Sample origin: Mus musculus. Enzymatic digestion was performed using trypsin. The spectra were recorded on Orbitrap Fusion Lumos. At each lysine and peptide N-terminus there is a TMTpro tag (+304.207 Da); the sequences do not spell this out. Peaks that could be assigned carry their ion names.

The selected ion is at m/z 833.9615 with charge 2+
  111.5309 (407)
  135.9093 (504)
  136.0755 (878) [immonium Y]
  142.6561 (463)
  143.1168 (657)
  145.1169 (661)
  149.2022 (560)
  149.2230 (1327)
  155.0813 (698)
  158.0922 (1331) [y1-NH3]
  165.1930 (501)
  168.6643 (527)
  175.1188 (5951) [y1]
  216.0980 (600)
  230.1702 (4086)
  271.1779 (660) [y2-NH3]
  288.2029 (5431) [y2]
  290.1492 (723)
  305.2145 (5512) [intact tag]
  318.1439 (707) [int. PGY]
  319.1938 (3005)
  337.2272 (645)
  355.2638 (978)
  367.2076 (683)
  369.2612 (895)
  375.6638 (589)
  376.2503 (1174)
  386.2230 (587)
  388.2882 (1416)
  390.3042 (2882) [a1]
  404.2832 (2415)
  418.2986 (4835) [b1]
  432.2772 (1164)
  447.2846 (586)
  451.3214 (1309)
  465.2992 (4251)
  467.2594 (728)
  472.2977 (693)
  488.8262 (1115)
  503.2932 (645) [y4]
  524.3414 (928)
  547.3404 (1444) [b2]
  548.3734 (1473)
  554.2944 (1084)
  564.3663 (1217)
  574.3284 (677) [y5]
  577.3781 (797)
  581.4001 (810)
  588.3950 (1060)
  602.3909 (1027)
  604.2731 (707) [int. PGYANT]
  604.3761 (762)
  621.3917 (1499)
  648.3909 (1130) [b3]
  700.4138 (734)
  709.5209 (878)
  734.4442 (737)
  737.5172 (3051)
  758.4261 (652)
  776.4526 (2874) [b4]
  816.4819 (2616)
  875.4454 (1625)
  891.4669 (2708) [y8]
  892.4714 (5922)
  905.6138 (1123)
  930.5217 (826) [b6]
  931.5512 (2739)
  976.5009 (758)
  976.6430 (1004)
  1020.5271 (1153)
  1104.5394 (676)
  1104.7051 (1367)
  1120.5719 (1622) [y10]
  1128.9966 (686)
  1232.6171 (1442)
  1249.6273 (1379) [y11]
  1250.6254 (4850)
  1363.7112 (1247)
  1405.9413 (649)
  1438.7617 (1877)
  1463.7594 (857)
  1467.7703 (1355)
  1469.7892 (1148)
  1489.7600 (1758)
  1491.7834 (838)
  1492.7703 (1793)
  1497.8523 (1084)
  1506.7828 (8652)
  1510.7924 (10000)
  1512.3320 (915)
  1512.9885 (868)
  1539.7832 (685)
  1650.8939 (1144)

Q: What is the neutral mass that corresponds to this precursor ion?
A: Taking the proton mass 1.00728 off the m/z and then multiplying by 2 gives 1665.908 Da.

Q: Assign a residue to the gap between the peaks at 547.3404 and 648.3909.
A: The match is threonine (T): gap 101.0505, residue mass 101.0477.

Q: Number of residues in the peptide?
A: 12 residues in total.

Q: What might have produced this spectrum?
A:
1. IQ(deam)TQPGYANTLR: high

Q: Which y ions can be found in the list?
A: y1, y2, y4, y5, y8, y10 and y11.

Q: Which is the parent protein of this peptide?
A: Solute carrier family 25 member 3 (Slc25a3, Q8VEM8), residues 185 to 196.

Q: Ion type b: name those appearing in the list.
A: b1, b2, b3, b4 and b6.